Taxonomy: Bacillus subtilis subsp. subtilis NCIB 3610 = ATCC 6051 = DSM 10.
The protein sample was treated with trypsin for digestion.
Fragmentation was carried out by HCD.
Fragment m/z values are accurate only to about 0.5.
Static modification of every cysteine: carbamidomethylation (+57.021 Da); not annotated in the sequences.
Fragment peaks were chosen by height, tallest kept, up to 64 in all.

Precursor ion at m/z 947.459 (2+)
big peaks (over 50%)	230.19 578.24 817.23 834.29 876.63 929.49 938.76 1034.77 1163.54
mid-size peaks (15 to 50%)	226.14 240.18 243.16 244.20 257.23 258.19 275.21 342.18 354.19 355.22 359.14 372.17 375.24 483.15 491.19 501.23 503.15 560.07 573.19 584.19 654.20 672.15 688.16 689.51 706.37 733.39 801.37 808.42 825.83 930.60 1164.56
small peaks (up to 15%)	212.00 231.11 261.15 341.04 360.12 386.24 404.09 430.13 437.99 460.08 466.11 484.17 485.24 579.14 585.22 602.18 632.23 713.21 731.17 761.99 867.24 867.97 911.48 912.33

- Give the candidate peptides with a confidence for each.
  {"AATQETEESIQQSSEKK": "99%"}

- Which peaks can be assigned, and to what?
  y2 275.21
y3 404.09
y4 491.19
y5 578.24
y6 706.37
y7 834.29
y9 1034.77
y10 1163.54
y13++ 761.99
y15++ 876.63
b4 372.17
b5 501.23
b6 602.18
b7 731.17
y2-H2O 257.23
y3-H2O 386.24
b3-H2O 226.14
b4-H2O 354.19
b5-H2O 483.15
b6-H2O 584.19
b7-H2O 713.21
precursor-H2O++ 938.76
y5 M+1 579.14
y10 M+1 1164.56

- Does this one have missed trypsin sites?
  Missed sites: 1, after K16.

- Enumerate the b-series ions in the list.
  b4, b5, b6 and b7.